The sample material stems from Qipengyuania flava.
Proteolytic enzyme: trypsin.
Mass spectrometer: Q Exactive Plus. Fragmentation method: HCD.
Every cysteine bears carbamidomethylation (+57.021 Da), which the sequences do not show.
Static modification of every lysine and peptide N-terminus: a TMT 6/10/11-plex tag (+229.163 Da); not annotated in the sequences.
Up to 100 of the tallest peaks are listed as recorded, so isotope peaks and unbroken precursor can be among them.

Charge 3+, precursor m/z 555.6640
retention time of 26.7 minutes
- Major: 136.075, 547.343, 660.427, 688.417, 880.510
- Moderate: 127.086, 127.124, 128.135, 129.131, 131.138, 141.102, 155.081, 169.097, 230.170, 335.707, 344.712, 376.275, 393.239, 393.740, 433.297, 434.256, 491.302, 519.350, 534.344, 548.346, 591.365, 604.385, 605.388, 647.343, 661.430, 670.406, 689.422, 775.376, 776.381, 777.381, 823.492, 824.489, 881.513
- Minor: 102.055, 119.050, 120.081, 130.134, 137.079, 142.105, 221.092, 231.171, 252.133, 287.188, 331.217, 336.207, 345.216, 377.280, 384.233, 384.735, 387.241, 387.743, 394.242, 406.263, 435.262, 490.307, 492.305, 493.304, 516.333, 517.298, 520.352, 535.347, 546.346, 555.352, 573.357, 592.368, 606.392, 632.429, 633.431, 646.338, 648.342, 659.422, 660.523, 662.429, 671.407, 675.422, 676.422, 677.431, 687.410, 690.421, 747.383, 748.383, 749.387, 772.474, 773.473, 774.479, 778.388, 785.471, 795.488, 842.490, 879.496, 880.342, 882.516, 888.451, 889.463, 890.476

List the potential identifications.
1. GFLLYGPPGTGK [0.99]

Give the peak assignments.
120.081 → immonium F
127.086 → internal-GP-CO
127.124 → reporter ion
128.135 → reporter ion
129.131 → reporter ion
130.134 → reporter ion
131.138 → reporter ion
136.075 → immonium Y
137.079 → immonium Y 13C
155.081 → internal-GP
221.092 → internal-YG
230.170 → cleaved tag
231.171 → cleaved tag 13C
252.133 → internal-GPP
287.188 → b1
335.707 → y5-H2O^2+
336.207 → y5-H2O^2+ 13C
344.712 → y5^2+
345.216 → y5^2+ 13C
376.275 → y1
377.280 → y1 13C
384.233 → y6-H2O^2+
384.735 → y6-H2O^2+ 13C
393.239 → y6^2+
393.740 → y6^2+ 13C
394.242 → y6^2+ 13C2
406.263 → a2
433.297 → y2
434.256 → b2
435.262 → b2 13C
516.333 → y3-H2O
519.350 → a3
520.352 → a3 13C
534.344 → y3
535.347 → y3 13C
547.343 → b3
548.346 → b3 13C
573.357 → y4-H2O
591.365 → y4
592.368 → y4 13C
632.429 → a4
633.431 → a4 13C
660.427 → b4
661.430 → b4 13C
662.429 → b4 13C2
670.406 → y5-H2O
671.407 → y5-H2O 13C
688.417 → y5
689.422 → y5 13C
690.421 → y5 13C2
785.471 → y6
823.492 → b5
824.489 → b5 13C
842.490 → y7
880.510 → b6
881.513 → b6 13C
882.516 → b6 13C2

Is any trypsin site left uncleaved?
No, none.

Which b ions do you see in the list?
b1, b2, b3, b4, b5 and b6.

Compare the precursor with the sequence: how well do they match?
The calculated m/z equals 555.6641; accordingly, the error equals -0.1 ppm.

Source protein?
ATPase AAA (EKJ_01400, A0A3T1CEC7), residues 517 to 528; number of other genes with the same peptide: 1.